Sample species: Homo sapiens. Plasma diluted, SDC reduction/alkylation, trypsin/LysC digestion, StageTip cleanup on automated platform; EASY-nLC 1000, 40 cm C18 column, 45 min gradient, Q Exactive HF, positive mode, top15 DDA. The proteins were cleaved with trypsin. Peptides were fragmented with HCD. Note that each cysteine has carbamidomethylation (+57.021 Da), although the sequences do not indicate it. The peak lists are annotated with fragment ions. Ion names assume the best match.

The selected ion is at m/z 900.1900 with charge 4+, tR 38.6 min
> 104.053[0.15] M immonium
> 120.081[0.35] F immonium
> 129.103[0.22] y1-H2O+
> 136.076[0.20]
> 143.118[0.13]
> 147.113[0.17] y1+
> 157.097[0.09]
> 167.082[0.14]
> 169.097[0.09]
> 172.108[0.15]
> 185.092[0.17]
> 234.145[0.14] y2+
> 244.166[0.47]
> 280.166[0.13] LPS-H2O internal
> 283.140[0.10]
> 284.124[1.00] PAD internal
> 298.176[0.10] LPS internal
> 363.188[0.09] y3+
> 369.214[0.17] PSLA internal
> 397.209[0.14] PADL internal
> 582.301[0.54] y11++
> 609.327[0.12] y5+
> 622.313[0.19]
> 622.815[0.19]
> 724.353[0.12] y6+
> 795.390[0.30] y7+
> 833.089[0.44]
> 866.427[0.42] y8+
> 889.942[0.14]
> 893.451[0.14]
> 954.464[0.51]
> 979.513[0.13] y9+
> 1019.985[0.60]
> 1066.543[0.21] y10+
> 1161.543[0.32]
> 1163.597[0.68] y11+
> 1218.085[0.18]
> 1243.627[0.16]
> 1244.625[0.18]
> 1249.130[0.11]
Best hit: (carb)-PLLEKSHCIAEVENDEMPADLPSLAADFVESK
Posterior probability: 90%
Mods: carbamylation on the N-terminus | Calculated monoisotopic mass: 3596.7015 Da | Precursor mass error: +8.2 ppm | Intensity explained: 53% | Protein's organism: Homo sapiens